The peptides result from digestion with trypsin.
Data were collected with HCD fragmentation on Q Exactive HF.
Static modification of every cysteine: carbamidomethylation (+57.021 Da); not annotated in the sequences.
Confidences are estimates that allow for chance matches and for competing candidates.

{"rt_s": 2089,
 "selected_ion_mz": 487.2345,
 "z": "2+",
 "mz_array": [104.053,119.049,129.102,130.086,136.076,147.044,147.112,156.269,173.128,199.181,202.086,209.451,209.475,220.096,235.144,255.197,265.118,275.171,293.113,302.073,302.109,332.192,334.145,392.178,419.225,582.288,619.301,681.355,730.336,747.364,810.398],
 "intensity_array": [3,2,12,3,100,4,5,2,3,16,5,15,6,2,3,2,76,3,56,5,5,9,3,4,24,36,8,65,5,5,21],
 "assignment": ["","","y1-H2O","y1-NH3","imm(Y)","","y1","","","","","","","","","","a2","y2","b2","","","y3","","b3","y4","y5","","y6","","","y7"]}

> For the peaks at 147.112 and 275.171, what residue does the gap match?
The gap equals 128.059 and corresponds to glutamine (Q), which has a residue mass of 128.059.

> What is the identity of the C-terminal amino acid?
Lysine, symbol K.

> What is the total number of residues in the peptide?
Number of residues: 8.

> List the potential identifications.
YEVYSGQK
P(correct): 0.99